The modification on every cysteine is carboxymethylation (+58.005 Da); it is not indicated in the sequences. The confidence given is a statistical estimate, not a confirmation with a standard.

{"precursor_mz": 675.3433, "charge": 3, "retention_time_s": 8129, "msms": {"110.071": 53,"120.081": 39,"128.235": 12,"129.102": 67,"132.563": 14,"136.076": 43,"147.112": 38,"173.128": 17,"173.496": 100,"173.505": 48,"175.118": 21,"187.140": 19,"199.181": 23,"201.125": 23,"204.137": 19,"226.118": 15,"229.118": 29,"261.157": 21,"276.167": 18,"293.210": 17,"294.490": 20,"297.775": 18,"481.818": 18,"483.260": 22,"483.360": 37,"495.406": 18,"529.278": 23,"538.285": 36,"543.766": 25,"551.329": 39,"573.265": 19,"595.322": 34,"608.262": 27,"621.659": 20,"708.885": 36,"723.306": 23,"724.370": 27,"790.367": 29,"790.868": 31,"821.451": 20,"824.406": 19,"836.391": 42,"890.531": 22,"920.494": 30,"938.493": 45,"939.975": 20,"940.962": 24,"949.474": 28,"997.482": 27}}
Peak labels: y1 +K 147.112, y2 +N 261.157, y6 723.306, y7 +I 836.391, y8 +L 949.474, y9++ +H 543.766, b6 724.370, b8 +LT 938.493, b9++ +H 538.285, b12++ +LID 708.885, y1-H2O 129.102, b8-H2O 920.494, b9-H2O++ 529.278, b14-NH3++ 824.406, imm(H) 110.071
Possible sequences:
* (pyro)-QRLDIDLTHLIDSCVNK (prob. 99%)
Modified residues: cyclisation to pyroglutamate on the N-terminus | Chemical formula: C86H142N24O30S | Precursor error: +1.8 ppm | Matched intensity: 36%

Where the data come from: organism=Homo sapiens. Sample details: material: immortalized podocytes, streptavidin pulldown; treatment: BioID bait Rac1; genotype: nucleotide-free mutant. Protein digestion was performed with trypsin. Source instrument: Orbitrap Fusion.